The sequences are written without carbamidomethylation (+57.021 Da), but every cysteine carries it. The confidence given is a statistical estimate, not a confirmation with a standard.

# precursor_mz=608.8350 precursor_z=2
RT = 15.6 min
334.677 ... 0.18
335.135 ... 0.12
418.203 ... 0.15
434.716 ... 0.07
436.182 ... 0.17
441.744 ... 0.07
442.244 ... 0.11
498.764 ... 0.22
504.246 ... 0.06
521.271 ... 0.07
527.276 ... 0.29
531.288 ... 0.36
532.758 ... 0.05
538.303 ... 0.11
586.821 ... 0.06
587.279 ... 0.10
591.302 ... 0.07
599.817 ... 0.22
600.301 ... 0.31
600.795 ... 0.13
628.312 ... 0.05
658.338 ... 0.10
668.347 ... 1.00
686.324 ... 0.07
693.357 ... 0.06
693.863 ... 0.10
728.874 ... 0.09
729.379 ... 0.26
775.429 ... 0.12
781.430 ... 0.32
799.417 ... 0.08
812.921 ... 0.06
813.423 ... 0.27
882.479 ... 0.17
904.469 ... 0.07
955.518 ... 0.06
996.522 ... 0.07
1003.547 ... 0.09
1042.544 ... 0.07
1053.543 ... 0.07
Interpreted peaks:
b_4 442.244
b_6 628.312
y_7 775.429
y_8 904.469
b_9 955.518
y_9 1003.547
b_10 1042.544
Assignment: GRVEGELTLSR (prob. 0.90)
PTMs: none
Molecular formula: C50H89N17O18
Calculated monoisotopic mass: 1215.6571 Da
Mass error: -1.4 ppm
Matched intensity: 10%
Cleavages seen: 6 of 10
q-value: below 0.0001
Protein: Bactofilin BacP (bacP, Q1D3H2)
Position in protein: 38-48
Neutral mass: 1215.655 Da
Stretches of unproven order: G1-R2, G5-E6, L7-L9

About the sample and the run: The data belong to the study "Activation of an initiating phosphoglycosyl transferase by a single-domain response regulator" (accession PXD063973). The sample under study is from Myxococcus xanthus DK 1622. The sample: strain: DK1622 background; material: cells. The digesting enzyme was trypsin. Which instrument and fragmentation? Orbitrap Exploris 480 and HCD.